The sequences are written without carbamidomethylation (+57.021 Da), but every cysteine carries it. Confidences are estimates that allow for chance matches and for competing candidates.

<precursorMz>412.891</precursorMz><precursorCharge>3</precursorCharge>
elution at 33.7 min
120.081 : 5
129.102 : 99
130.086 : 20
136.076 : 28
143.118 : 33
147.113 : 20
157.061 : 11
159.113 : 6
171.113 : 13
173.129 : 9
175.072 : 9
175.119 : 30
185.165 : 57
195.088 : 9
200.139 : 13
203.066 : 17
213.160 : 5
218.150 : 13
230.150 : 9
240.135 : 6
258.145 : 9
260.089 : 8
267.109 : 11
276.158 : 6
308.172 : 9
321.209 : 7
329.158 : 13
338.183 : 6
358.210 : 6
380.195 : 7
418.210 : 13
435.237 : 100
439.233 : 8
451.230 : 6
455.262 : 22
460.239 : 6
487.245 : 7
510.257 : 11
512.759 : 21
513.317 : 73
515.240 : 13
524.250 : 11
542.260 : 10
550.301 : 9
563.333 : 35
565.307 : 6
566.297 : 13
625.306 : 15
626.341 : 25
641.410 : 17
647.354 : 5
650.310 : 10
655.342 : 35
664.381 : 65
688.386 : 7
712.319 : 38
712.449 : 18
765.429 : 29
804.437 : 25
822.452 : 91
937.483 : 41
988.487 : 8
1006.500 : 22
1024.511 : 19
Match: LVSDGTTKPYR
Confidence in the match: 99%
Modifications: none | Theoretical neutral mass: 1235.6510 Da | Matched intensity: 48% | Backbone bonds with an ion: 9 of 10 | From protein: Complex I-49kD (g.26513, A0A1B6EN86) | Location: 325-335 | Neutral mass: 1235.651 Da | Cleavage: one end was not made by the enzyme | Stretches of unproven order: L1-V2
Annotated peaks: 175.119 [y1], 338.183 [y2], 435.237 [y3], 563.333 [y4], 664.381 [y5], 765.429 [y6], 822.452 [y7], 937.483 [y8], 1024.511 [y9], 512.759 [y9²⁺], 213.160 [b2], 418.210 [y3-NH3], 647.354 [y5-NH3], 804.437 [y7-H2O], 460.239 [y8-H2O²⁺], 1006.500 [y9-H2O], 185.165 [a2], 175.072 [int SD-CO], 203.066 [int SD], 230.150 [int TK], 260.089 [int SDG], 136.076 [imm Y]

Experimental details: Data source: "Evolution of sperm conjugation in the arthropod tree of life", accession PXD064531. The digesting enzyme was trypsin. The instrument used was Orbitrap Fusion Lumos.